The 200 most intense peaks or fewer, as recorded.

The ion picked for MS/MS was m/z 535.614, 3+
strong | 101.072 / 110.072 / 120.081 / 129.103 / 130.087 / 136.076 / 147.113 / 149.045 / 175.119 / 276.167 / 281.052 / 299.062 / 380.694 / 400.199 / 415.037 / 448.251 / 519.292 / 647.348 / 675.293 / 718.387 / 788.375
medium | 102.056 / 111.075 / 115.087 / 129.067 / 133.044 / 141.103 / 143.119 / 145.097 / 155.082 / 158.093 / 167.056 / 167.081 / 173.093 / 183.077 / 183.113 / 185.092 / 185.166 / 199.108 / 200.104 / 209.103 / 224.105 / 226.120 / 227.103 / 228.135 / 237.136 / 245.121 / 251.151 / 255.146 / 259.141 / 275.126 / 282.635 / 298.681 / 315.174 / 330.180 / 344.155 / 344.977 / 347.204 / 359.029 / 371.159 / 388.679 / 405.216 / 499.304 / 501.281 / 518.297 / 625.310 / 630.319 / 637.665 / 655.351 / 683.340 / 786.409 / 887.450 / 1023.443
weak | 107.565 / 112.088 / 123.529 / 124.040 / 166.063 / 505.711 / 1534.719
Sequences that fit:
1) YVHM[Oxidation]QLVAQATATR - 99%
Calculated mass: 1603.8141 Da | Intensity explained: 49% | Protein: Unconventional myosin-IXb (MYO9B, Q13459) | Measured neutral mass: 1603.820 Da | Residues whose order the peaks leave open: Y1-H3, M4-Q5
Peak labels:
110.072	imm. H
175.119	y1
136.076	imm. Y
718.387	y7
519.292	y5
101.072	imm. Q
675.293	b5
448.251	y4
647.348	y6
788.375	b6
276.167	y2
400.199	b3
158.093	y1-17
630.319	y6-17
259.141	y2-17
237.136	int(VH)
347.204	y3
155.082	int(AT-18)
200.104	int(AQ)
145.097	int(AT-28)
501.281	y5-18
173.093	int(AT)
315.174	y6-18(2+)
887.450	b7
111.075	imm. H isotope
330.180	y3-17
112.088	imm. R-17

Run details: The sample comes from Homo sapiens. Cells fractionated into secreted, cytoplasmic and nuclear proteins; cytoplasmic proteins digested for data-dependent bottom-up LC-MS/MS on a Q Exactive Orbitrap; MaxQuant label-free quantification. The sample: strain: HUVEC (primary human umbilical vein endothelial cells); material: endothelial cells; extract: cytoplasmic protein fraction; treatment: untreated control; method: Q Exactive, data-dependent acquisition, label-free. Proteins were subjected to digestion with trypsin. The data were collected using HCD fragmentation.